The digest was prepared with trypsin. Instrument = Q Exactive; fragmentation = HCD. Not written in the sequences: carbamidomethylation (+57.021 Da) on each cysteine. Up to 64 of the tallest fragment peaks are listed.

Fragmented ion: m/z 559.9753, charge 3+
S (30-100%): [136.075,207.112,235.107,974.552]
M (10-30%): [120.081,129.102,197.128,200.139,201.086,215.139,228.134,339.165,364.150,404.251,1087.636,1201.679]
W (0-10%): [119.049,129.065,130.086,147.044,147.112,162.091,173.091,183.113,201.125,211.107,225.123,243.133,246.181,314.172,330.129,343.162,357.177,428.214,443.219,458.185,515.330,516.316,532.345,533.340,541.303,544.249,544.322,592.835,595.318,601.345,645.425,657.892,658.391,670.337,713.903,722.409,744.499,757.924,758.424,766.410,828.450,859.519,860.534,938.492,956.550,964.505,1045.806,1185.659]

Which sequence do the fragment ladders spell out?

Neutral precursor mass: 1676.904 Da, from m/z 559.9753 at charge 3+.

The y ions, taken from the C-terminus, build up from water plus a proton (19.018):
y1 147.112: +128.094 = K
y2 246.181: +99.069 = V
y4 404.251: +158.070 = a gap, perhaps A + S, or G + T
y5 532.345: +128.094 = K
y6 645.425: +113.080 = L/I
y7 744.499: +99.074 = V
y8 859.519: +115.020 = D
y9 974.552: +115.033 = D
y10 1087.636: +113.084 = L/I
y11 1201.679: +114.043 = N
Taking the last y ion from MH+ leaves 476.23 = a stretch of undetermined residues

The b ladder begins at 1.007 (a proton) and is read from the N-terminus:
b2 235.107: +234.100 = a gap, perhaps A + Y, or F + S, or H + P
b3 364.150: +129.043 = E

From b 364.150, y 1201.679 and the neutral mass: 113.09 = L/I

What the steps support is <234.100>ELNLDDVLK<158.070>VK; they leave the rest open. L stands for leucine or isoleucine, which have the same mass.

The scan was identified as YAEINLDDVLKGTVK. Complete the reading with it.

234.100: YA, 234.100 by calculation
158.070: GT, 158.069 by calculation
Its calculated mass is 1676.899 Da, and the precursor gives 1676.904.

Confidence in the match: 99%
Peaks accounted for:
- y1, 147.112
- y2, 246.181
- y4, 404.251
- y5, 532.345
- y6, 645.425
- y7, 744.499
- y8, 859.519
- y9, 974.552
- y10, 1087.636
- y10++, 544.322
- y11, 1201.679
- y11++, 601.345
- y12++, 657.892
- y13++, 722.409
- y14++, 757.924
- b2, 235.107
- b3, 364.150
- b14++, 766.410
- y1-H2O, 129.102
- y1-NH3, 130.086
- y9-H2O, 956.550
- y11-NH3++, 592.835
- a2, 207.112
- internal AE-CO, 173.091
- internal TV-H2O, 183.113
- internal IN-CO, 200.139
- internal AE, 201.086
- internal TV, 201.125
- internal EI-CO, 215.139
- internal EI-H2O, 225.123
- internal IN, 228.134
- internal EI, 243.133
- internal AEI, 314.172
- internal DDV, 330.129
- internal EIN-H2O, 339.165
- internal NLD, 343.162
- internal EIN, 357.177
- internal AEIN, 428.214
- internal NLDD, 458.185
- imm Y, 136.075
- y14++ M+1, 758.424